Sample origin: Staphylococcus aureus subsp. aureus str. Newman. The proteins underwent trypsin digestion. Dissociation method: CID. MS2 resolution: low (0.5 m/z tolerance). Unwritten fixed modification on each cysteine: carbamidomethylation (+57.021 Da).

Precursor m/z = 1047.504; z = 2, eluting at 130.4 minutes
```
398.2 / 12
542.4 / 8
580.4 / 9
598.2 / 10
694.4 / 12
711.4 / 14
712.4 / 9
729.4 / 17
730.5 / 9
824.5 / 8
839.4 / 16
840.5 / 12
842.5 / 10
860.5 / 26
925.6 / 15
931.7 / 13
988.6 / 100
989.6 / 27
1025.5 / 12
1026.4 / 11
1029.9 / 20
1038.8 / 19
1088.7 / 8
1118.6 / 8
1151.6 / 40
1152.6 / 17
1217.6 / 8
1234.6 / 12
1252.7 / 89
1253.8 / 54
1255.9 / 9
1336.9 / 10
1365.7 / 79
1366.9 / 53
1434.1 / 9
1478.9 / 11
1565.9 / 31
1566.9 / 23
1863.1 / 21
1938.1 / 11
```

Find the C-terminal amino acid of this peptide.
K (lysine).

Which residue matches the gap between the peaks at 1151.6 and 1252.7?
Subtraction gives 101.1, which matches the residue mass of threonine (T) (101.0).

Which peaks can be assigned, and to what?
860.5 y7 | 931.7 y8 | 988.6 y9 | 1151.6 y10 | 1252.7 y11 | 1478.9 y13 | 1565.9 y14 | 842.5 b8 | 1234.6 b12 | 398.2 b4-H2O | 598.2 b6-H2O | 824.5 b8-H2O | 925.6 b9-H2O | 1088.7 b10-H2O | 1217.6 b12-NH3 | 711.4 b7-H2O or y6-H2O | 729.4 y6 or b7 | 1365.7 y12 or b13 | 1038.8 prec-H2O++ | 989.6 y9 M+1 | 1152.6 y10 M+1 | 1253.8 y11 M+1 | 1566.9 y14 M+1

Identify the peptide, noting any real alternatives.
#1 EGNDISIITYGAMVQESMK[Label:13C(6)15N(2)]	99%